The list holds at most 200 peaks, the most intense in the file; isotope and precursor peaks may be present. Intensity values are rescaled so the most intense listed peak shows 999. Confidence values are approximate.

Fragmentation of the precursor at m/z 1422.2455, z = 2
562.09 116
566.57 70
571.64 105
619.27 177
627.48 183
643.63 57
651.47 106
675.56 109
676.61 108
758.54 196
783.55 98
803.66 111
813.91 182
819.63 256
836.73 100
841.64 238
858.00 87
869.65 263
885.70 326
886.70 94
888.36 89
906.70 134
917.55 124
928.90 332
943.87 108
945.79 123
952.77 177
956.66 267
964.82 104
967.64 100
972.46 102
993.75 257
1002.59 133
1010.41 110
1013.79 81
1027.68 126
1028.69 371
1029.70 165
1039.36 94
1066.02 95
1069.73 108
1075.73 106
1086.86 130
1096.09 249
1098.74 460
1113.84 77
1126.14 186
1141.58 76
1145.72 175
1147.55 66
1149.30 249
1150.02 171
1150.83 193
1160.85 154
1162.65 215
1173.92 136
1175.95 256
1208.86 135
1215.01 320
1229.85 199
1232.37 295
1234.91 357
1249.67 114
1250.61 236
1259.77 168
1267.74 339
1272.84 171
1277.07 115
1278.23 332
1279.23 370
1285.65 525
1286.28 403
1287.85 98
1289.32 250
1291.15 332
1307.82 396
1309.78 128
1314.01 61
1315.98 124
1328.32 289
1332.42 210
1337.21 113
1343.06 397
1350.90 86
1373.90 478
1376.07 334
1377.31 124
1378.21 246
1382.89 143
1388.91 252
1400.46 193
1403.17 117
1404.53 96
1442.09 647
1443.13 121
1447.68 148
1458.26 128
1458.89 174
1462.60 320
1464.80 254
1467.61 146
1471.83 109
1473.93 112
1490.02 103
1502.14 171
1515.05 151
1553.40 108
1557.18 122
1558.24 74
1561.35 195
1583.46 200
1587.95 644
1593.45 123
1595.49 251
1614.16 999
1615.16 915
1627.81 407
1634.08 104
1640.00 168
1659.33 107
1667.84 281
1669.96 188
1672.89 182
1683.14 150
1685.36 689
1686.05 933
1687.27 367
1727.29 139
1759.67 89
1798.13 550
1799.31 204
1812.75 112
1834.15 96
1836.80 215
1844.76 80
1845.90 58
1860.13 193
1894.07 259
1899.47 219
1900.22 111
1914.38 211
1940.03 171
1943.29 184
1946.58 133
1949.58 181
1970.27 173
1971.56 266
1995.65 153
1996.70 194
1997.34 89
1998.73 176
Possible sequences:
  DIVAQIAYATIAGDVIMAAAYAHELPR (99%)
PTMs: none
Chemical formula: C128H203N33O38S
Mass error: +2.7 ppm
Explained intensity: 18%
Precursor neutral mass: 2842.476 Da
Order not shown by the fragments: D1-Y8, I11-A12, Y21-A22, H23-R27
Fragment assignments: y5 651.47 | y7 +YA 885.70 | y8 +A 956.66 | y9 +A 1027.68 | y10 +A 1098.74 | y11 +M 1229.85 | y12 +I 1343.06 | y13 +V 1442.09 | y14 +D 1557.18 | y15 +G 1614.16 | y17 +IA 1798.13 | y19 +AT 1970.27 | b9 945.79 | b13 1287.85 | b15 +DV 1502.14 | b10-H2O 1028.69 | y7 iso1 886.70 | y13 iso1 1443.13 | y14 iso1 1558.24 | y17 iso1 1799.31

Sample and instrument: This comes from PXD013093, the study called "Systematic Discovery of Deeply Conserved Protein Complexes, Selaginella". Source species: Selaginella moellendorffii. Sample details: run type: fraction series; material: green tissue; extract: native protein extract, size exclusion chromatography; fraction: SEC fraction 26. The enzyme used for digestion was trypsin. Instrument: Orbitrap Fusion Lumos. Low-resolution MS/MS; allow 0.5 m/z on fragment masses.